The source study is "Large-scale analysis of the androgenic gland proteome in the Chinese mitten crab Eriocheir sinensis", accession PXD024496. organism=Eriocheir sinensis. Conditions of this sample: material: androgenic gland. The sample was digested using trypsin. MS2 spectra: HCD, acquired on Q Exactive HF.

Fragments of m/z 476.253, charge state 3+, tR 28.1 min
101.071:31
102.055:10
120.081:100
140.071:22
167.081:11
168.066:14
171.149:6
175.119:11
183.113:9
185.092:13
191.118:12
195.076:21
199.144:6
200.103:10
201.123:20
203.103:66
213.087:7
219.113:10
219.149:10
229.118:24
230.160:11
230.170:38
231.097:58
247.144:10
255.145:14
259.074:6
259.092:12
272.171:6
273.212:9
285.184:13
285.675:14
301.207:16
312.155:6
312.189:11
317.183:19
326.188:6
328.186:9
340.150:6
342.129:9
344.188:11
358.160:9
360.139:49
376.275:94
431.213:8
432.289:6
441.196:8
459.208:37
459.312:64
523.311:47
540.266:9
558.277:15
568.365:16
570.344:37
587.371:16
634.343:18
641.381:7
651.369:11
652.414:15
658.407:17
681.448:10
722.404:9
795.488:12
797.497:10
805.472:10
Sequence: TEEVVFAQM(ox)K(tmt)
Confidence: 99%
PTMs: oxidation on M9 and a TMT 6/10/11-plex tag on K10 | Formula: C60[13C]4H104N13[15N]O20S | Intensity explained: 72% | Bonds covered: 8 of 9 | Source protein: Triosephosphate isomerase (E2IQA7) | Precursor neutral mass: 1425.737 Da | Order taken from the database: T1-E2
Explained peaks:
imm(Q): 101.071
imm(E): 102.055
imm(F): 120.081
int. VV-CO: 171.149
int. FA-CO: 191.118
int. VV: 199.144
int. AQ: 200.103
int. EV-CO: 201.123
a2: 203.103
b2-H2O: 213.087
int. FA: 219.113
int. VF-CO: 219.149
int. EV: 229.118
tag ion: 230.170
b2: 231.097
int. VF: 247.144
int. EE: 259.092
y3++: 326.188
int. EVV: 328.186
int. EEV-H2O: 340.150
b3-H2O: 342.129
int. EEV: 358.160
b3: 360.139
y1: 376.275
a4: 431.213
b4-H2O: 441.196
b4: 459.208
y2-CH4SO: 459.312
y2: 523.311
b5-H2O: 540.266
b5: 558.277
y3-CH4SO: 587.371
y3-NH3: 634.343
y3: 651.369
y4-CH4SO: 658.407
y4: 722.404
y5-CH4SO: 805.472